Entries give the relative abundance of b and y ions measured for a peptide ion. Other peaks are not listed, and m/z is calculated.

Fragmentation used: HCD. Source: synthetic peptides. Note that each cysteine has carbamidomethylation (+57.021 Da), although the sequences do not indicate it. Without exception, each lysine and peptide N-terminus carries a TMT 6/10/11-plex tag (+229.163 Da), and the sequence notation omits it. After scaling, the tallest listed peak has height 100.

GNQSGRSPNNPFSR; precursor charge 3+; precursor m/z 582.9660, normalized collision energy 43
175.119	56	y1
253.640	4	y4^2
262.151	12	y2
287.192	9	b1
401.235	31	b2
409.219	8	y3
415.228	28	b6^2
416.209	5	y7^2
458.744	7	b7^2
459.725	1	y8^2
506.272	52	y4
507.270	13	b8^2
529.293	26	b3
537.776	2	y9^2
564.291	55	b9^2
566.286	5	y10^2
609.802	4	y11^2
616.325	14	b4
620.315	15	y5
621.313	100	b10^2
669.839	9	b11^2
673.347	15	b5
673.832	3	y12^2
730.853	2	y13^2
734.358	13	y6
743.373	5	b12^2
786.889	13	b13^2
831.411	37	y7
918.443	20	y8
1241.618	1	b10

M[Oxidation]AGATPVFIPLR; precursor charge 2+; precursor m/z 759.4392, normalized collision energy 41
175.119	100	y1
288.203	8	y2
377.206	16	b1
385.256	66	y3
448.243	3	b2
498.340	16	y4
505.264	5	b3
576.301	10	b4
645.408	13	y5
677.349	25	b5
744.477	3	y6
841.529	80	y7
873.470	13	b7
942.577	13	y8
1013.614	15	y9
1020.539	5	b8
1070.636	44	y10
1141.673	66	y11

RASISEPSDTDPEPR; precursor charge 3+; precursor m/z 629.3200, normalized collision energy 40
175.119	17	y1
193.639	2	b1^2
272.172	93	y2
272.674	7	b3^2
329.216	1	b4^2
372.732	9	b5^2
386.271	4	b1
437.253	21	b6^2
457.308	1	b2
485.780	10	b7^2
498.267	100	y4
529.296	4	b8^2
544.340	4	b3
586.809	23	b9^2
613.294	1	y5
637.333	2	b10^2
657.424	4	b4
694.846	16	b11^2
714.342	4	y6
715.326	1	y13^2
744.457	6	b5
873.499	14	b6
916.401	7	y8
1013.453	6	y9
1172.611	3	b9
1388.686	2	b11

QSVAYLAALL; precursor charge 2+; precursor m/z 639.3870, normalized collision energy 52
132.102	1	y1
245.186	2	y2
358.229	17	b1
445.261	30	b2
544.329	44	b3
615.366	100	b4
778.430	37	b5
891.514	3	b6

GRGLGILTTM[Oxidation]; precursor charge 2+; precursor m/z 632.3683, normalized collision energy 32
166.053	56	y1
267.101	43	y2
335.714	6	b5^2
368.149	9	y3
392.256	18	b6^2
443.293	8	b2
448.798	54	b7^2
481.233	6	y4
499.321	89	b8^2
549.845	100	b9^2
670.420	10	b5
783.504	33	b6
896.588	59	b7
997.636	42	b8
1098.683	20	b9

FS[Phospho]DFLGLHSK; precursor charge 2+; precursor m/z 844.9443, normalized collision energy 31
376.276	100	y1
377.239	28	b1
463.308	62	y2
600.367	47	y3
659.264	17	b3
713.451	13	y4
770.472	44	y5
806.332	8	b4
883.556	18	y6
919.416	7	b5
1030.625	34	y7
1145.652	18	y8
1313.613	5	b9

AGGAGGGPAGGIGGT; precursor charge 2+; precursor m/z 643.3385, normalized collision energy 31
120.066	4	y1
177.087	3	y2
234.108	3	y3
301.207	3	b1
347.193	4	y4
358.229	1	b2
404.214	4	y5
415.250	3	b3
461.235	10	y6
486.287	12	b4
543.309	10	b5
600.330	16	b6
629.325	5	y8
657.352	78	b7
686.347	1	y9
754.405	3	b8
825.442	41	b9
882.463	23	b10
939.485	100	b11
1052.569	26	b12
1109.590	7	b13

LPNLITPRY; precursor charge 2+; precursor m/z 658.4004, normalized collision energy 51
182.081	1	y1
325.187	100	y5^2
338.182	5	y2
343.254	57	b1
435.235	11	y3
440.307	5	b2
536.283	3	y4
554.350	47	b3
649.367	2	y5
667.434	11	b4
780.518	1	b5
876.494	1	y7
973.547	2	y8